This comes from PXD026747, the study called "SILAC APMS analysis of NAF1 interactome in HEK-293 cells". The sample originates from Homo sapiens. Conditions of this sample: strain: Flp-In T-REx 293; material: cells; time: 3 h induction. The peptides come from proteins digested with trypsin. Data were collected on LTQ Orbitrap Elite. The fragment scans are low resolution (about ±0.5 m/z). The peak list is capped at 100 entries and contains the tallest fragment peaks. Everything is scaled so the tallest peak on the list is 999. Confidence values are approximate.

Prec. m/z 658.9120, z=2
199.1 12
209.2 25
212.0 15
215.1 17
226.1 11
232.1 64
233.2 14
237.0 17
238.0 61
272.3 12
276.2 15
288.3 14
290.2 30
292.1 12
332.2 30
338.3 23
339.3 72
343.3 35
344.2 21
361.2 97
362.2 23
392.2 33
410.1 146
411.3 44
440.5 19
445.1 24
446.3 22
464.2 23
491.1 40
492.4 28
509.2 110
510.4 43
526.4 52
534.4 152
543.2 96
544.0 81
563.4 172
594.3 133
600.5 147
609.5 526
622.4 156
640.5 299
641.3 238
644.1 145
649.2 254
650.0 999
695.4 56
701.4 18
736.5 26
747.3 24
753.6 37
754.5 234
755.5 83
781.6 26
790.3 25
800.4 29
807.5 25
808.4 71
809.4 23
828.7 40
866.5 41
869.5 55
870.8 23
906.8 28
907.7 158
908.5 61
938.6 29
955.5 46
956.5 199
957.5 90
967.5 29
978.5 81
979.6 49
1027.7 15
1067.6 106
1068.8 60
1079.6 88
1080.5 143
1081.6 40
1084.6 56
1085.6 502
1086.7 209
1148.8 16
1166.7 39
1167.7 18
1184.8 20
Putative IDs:
- VK[Label:2H(4)]ESDK[Label:2H(4)]LVATSK[Label:2H(4)] | 99%
Formula: C56H89[2H]12N15O20
Mass error: -0.5 ppm
Intensity explained: 67%
Species: Homo sapiens
Order not fixed by the main ion series: none
Annotation: 215.1 [b2-NH3+], 232.1 [b2+], 238.0 [y2+], 339.3 [y3+], 343.3 [b3-H2O+], 361.2 [b3+], 362.2 [b3+ iso1], 392.2 [y4-H2O+], 410.1 [y4+], 411.3 [y4+ iso1], 509.2 [y5+], 510.4 [y5+ iso1], 534.4 [y10-H2O++], 543.2 [y10++], 563.4 [b5+], 600.5 [y11-H2O++], 609.5 [y11++], 622.4 [y6+], 650.0 [precursor-H2O++], 695.4 [b6+], 736.5 [y7-H2O+], 754.5 [y7+], 755.5 [y7+ iso1], 808.4 [b7+], 809.4 [b7+ iso1], 869.5 [y8+], 938.6 [y9-H2O+], 956.5 [y9+], 957.5 [y9+ iso1], 978.5 [b9+], 979.6 [b9+ iso1], 1067.6 [y10-H2O+], 1068.8 [y10-H2O+ iso1], 1079.6 [b10+], 1085.6 [y10+], 1086.7 [y10+ iso1], 1166.7 [b11+], 1167.7 [b11+ iso1]